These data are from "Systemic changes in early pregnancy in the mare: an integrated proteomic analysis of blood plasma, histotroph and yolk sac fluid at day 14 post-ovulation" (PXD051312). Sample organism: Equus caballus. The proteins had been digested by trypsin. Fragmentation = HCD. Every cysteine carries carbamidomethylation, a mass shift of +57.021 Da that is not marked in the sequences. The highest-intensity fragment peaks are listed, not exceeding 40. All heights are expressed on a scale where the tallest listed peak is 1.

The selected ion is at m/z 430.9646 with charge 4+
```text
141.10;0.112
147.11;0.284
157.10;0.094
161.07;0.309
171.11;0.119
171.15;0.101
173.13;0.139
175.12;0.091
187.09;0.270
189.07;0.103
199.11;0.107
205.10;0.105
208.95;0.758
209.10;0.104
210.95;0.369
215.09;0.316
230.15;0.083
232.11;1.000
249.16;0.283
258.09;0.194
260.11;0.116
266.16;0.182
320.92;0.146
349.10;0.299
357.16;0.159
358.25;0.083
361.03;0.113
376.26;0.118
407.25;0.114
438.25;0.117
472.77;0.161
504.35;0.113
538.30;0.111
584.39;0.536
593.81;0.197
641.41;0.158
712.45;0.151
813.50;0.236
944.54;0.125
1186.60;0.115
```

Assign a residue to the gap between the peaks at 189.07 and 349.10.
A difference of 160.03 is observed; it matches cysteine (C) with carbamidomethylation, residue mass 160.03.

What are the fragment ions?
y1 +K: 147.11
y3 +TK: 376.26
y4 +K: 504.35
y5 +H: 641.41
y6 +A: 712.45
y7 +T: 813.50
y7 2+: 407.25
y8 +M: 944.54
y8 2+: 472.77
y9 2+ +M: 538.30
b2 +GM: 189.07
b3 +C: 349.10
y3-H2O: 358.25
a2: 161.07
int. CVP: 357.16
int. TAHK: 438.25

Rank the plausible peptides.
GMCVPTMMTAHKTKK [confident]

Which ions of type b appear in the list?
b2 and b3.